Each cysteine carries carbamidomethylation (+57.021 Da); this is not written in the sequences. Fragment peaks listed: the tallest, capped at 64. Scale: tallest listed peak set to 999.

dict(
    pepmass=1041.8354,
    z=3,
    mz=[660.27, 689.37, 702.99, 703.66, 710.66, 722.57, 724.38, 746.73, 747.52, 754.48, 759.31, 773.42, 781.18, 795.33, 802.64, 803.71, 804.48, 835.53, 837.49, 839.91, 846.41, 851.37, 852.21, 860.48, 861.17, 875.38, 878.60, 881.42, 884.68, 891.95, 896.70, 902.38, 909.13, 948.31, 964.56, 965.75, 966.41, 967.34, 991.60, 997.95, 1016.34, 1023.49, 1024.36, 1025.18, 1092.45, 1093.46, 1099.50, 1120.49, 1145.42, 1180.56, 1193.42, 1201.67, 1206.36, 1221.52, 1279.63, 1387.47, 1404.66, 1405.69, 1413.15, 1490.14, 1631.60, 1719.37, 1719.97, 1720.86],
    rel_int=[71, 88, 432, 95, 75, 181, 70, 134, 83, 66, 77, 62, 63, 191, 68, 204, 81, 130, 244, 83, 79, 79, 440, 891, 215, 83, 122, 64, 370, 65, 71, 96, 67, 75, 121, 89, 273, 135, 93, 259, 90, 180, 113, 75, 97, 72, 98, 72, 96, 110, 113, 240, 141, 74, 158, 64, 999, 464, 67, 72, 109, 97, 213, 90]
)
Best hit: WIGPHGSDCGIVNVNIPTNGAEIGGAFGGEK
Probability: 90%
Chemical formula: C136H207N39O44S; Precursor error: -1.2 ppm; Matched intensity: 45%; Bond coverage: 8 of 30; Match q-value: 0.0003
Annotated peaks: y15(2+) = 702.99, y8 = 722.57, y9 = 835.53, b16(2+) = 860.48, b17(2+) = 909.13, y10 = 964.56, y10 iso1 = 965.75, y12 = 1092.45, y12 iso1 = 1093.46, b22(2+) = 1145.42, b11 = 1180.56, b23(2+) = 1201.67, b12 = 1279.63, b28-H2O(2+) = 1387.47, y15 = 1404.66, y15 iso1 = 1405.69, b16 = 1719.97, b16 iso1 = 1720.86

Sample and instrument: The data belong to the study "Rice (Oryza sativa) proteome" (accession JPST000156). The sample under study is from Oryza sativa. Experimental condition: material: undifferentiated cultured cells; extract: tryptic digest. Cleavage enzyme: trypsin. Acquisition was done on LTQ Orbitrap. Fragment m/z values are accurate only to about 0.5.